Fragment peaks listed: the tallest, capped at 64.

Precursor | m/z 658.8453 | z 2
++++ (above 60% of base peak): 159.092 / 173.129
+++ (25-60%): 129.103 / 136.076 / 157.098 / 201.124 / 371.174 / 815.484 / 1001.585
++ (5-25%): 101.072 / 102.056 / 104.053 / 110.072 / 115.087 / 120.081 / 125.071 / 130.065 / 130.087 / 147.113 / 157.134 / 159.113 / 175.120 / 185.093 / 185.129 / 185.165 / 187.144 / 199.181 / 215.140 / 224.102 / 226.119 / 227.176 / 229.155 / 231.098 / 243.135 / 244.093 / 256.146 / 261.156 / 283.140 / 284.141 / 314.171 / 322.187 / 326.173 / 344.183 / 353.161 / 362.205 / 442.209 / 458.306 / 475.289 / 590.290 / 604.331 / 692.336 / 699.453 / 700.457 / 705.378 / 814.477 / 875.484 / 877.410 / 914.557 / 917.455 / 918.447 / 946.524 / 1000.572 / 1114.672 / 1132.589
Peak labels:
ion	m/z
y1+ +K	147.113
y2+ +N	261.156
y3+ +T	362.205
y4+ +L	475.289
y5+ +E	604.331
y6+ +T	705.378
y8+ +GL	875.484
y9+ +A	946.524
b2+ +SP	185.093
b3+ +W	371.174
b4+ +A	442.209
y1-H2O+	129.103
y1-NH3+	130.087
b3-H2O+	353.161
a2+	157.098
internal LTE-H2O	326.173
internal LTE	344.183
Imm-E	102.056
Imm-W	159.092
Suggested sequence: SPWAGLTELTNK
Match confidence: 0.99
Alternatives: -
Elemental formula: C59H93N15O19
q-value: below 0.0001
Organism: Neurospora crassa

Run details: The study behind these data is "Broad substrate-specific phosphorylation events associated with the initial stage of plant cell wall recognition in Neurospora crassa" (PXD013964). The specimen is from Neurospora crassa. Digestion protease: trypsin. The mass spectrometer used for acquisition was Q Exactive.